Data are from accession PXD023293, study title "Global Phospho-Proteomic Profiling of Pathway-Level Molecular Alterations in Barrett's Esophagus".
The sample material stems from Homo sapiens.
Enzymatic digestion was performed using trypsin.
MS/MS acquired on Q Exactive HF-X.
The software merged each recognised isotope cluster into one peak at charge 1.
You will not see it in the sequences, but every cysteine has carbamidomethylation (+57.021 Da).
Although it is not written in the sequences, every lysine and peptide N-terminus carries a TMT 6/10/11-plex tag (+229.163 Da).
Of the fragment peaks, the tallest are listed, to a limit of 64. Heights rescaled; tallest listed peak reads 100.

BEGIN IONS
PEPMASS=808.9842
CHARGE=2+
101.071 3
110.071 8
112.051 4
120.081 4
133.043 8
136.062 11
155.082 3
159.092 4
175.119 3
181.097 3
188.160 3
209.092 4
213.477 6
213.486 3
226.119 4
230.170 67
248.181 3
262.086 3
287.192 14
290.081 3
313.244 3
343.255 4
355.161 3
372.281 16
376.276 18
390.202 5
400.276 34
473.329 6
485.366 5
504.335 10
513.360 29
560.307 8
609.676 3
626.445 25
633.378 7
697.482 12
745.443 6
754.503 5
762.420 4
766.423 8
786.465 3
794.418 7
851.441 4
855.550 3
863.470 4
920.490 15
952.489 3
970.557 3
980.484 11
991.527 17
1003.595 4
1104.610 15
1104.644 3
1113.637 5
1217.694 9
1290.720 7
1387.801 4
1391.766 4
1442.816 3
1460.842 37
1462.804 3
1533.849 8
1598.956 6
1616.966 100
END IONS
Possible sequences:
1. GIILAGTEEQK: 99%
Mods: only the fixed ones | Elemental formula: C66[13C]8H127N15[15N]2O22 | Error: -0.8 ppm | Share of listed intensity explained: 64% | Backbone bonds with an ion: 10 of 10 | Protein's organism: Homo sapiens | Measured neutral mass: 1615.954 Da
What each peak is:
prec	1616.966
intact tag	230.170
b2	400.276
b3	513.360
b4	626.445
y1	376.276
y7	991.527
a2	372.281
y6	920.490
y8	1104.610
b1	287.192
b5	697.482
y2	504.335
y9	1217.694
y3	633.378
a3	485.366
b9	1113.637
b6	754.503
y4	762.420
y5	863.470
imm Q	101.071
b7	855.550